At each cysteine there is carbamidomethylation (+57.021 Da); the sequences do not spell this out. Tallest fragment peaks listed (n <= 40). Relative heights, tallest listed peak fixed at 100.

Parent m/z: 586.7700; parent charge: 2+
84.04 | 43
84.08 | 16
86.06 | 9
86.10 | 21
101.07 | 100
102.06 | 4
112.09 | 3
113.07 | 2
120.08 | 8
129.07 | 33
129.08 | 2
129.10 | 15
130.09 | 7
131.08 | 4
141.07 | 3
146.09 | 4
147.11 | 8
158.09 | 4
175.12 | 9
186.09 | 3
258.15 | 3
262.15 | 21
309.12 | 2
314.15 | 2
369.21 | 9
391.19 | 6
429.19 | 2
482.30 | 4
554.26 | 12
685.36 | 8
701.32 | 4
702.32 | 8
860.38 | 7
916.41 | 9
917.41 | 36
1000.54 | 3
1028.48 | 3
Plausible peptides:
- GAQGGTFYESR: 0.99
PTMs: none; Error: -0.3 ppm; Explained intensity: 60%; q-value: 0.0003; Residues the ladder does not order: G1-A2, G5-T6
What each peak is: 175.12 y1+ +R, 262.15 y2+ +S, 391.19 y3+ +E, 554.26 y4+ +Y, 701.32 y5+ +F, 916.41 y8+ +GGT, 129.07 b2+ +GA, 314.15 b4+ +QG, 158.09 y1-NH3+, 101.07 a2+, 186.09 internal-QG, 84.04 imm. E-H2O, 102.06 imm. E, 112.09 imm. R-NH3, 120.08 imm. F

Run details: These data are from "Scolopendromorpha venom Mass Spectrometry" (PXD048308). Sample conditions: organism: Hemiscolopendra marginata; material: whole venom; extract: tryptic digest with spiked E. coli protein standards. Proteins were proteolysed with trypsin. Data were collected on Q Exactive HF.